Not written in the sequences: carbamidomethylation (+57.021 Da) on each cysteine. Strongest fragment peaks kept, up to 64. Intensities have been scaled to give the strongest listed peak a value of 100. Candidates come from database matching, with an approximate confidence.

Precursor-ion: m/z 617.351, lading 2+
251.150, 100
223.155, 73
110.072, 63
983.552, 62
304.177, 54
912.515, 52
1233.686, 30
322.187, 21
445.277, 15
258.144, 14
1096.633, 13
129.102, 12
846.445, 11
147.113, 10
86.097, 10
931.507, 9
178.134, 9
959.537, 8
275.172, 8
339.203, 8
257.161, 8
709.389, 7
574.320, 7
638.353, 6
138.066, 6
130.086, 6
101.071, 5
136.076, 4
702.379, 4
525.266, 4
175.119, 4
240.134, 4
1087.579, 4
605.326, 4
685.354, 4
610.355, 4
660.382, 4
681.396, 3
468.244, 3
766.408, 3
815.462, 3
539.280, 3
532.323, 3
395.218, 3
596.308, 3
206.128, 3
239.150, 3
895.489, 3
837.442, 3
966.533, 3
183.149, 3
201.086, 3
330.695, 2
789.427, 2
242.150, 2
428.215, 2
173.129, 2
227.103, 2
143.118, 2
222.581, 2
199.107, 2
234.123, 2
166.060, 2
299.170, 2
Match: HLAPLQEGIQK - 0.99
Modified residues: none
Calculated monoisotopic mass: 1232.6877 Da
Explained intensity: 88%
Cleavages seen: 10 of 10
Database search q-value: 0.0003
Termini: one end was not made by the enzyme
Fragment ions:
251.150, 100 = b2
223.155, 73 = a2
110.072, 63 = H immonium
983.552, 62 = y9
304.177, 54 = b3-H2O
912.515, 52 = y8
1233.686, 30 = precursor
322.187, 21 = b3
445.277, 15 = y4
258.144, 14 = y2-NH3
1096.633, 13 = y10
129.102, 12 = y1-H2O
846.445, 11 = b8
147.113, 10 = y1
86.097, 10 = L/I immonium
931.507, 9 = ?
178.134, 9 = ?
959.537, 8 = b9
275.172, 8 = y2
339.203, 8 = PLQ internal
257.161, 8 = y2-H2O
709.389, 7 = ?
574.320, 7 = y5
638.353, 6 = PLQEGI internal
138.066, 6 = ?
130.086, 6 = y1-NH3
101.071, 5 = Q immonium
136.076, 4 = ?
702.379, 4 = y6
525.266, 4 = PLQEG internal
175.119, 4 = ?
240.134, 4 = ?
1087.579, 4 = b10
605.326, 4 = ?
685.354, 4 = y6-NH3
610.355, 4 = ?
660.382, 4 = b6
681.396, 3 = ?
468.244, 3 = PLQE internal
766.408, 3 = ?
815.462, 3 = y7
539.280, 3 = ?
532.323, 3 = b5
395.218, 3 = b7^2+
596.308, 3 = ?
206.128, 3 = ?
239.150, 3 = ?
895.489, 3 = y8-NH3
837.442, 3 = ?
966.533, 3 = y9-NH3
183.149, 3 = ?
201.086, 3 = ?
330.695, 2 = b6^2+
789.427, 2 = b7
242.150, 2 = LQ internal
428.215, 2 = LQEG internal
173.129, 2 = ?
227.103, 2 = ?
143.118, 2 = ?
222.581, 2 = ?
199.107, 2 = ?
234.123, 2 = ?
166.060, 2 = ?
299.170, 2 = GIQ internal

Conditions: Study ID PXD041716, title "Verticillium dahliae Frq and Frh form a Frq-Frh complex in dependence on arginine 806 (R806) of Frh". Source organism: Verticillium dahliae JR2. Experimental condition: strain: JR2; material: mycelium; medium: simulated xylem medium; time: 2 days; extract: GFP pull-down eluate. Peptides were generated by digestion with trypsin. Acquisition was done on Q Exactive HF. Fragment peaks have been charge-reduced to 1+ wherever their charge could be determined.